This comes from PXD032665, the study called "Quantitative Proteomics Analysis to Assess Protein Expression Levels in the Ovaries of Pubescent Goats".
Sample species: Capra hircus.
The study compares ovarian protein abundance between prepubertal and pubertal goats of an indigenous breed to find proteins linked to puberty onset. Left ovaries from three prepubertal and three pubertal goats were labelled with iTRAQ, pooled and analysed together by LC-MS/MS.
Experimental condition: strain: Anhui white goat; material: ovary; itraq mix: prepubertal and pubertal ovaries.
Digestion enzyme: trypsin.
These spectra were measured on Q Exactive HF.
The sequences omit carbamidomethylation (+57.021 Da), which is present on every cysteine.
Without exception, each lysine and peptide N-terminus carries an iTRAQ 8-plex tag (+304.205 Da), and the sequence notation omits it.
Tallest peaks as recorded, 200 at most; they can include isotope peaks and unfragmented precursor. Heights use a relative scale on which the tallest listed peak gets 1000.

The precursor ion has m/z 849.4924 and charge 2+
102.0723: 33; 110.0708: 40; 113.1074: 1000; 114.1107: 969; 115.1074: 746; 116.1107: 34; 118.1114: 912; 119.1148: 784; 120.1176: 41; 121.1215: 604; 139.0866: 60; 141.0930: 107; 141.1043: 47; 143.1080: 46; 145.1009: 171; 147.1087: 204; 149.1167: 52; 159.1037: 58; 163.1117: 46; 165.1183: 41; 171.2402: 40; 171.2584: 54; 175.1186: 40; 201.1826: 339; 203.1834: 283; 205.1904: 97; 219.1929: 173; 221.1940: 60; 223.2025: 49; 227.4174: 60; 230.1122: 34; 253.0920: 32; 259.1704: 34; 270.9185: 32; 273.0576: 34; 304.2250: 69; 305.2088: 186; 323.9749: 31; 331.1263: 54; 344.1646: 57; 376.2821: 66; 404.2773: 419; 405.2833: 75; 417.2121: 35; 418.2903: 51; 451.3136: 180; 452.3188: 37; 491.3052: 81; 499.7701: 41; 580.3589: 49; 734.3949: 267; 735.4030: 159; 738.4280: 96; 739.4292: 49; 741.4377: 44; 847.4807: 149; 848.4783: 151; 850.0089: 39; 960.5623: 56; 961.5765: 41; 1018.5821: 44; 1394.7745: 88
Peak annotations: 113.11 tag reporter; 114.11 tag reporter; 118.11 tag reporter; 119.11 tag reporter; 115.11 tag reporter; 121.12 tag reporter; 404.28 b1; 734.39 b4; 305.21 whole tag; 451.31 y1; 735.40 b4 13C; 848.48 b5 13C; 847.48 b5; 738.43 y4; 491.31 b2; 405.28 b1 13C; 376.28 a1; 960.56 b6; 739.43 y4 13C; 580.36 y2; 120.12 tag reporter; 452.32 y1 13C; 116.11 tag reporter
Rank 1: VSQDLIGTEK
P(correct): 99%
Could also be: none
PTMs: only the fixed ones | Molecular formula: C60[13C]14H128N18[15N]2O24 | Share of listed intensity explained: 71% | Bond coverage: 7 of 9 | Protein match: IKBKB interacting protein (IKBIP, A0A452F4D4) | Position in protein: 285-294 | Precursor neutral mass: 1696.970 Da | Order not shown by the fragments: Q3-D4, G7-T8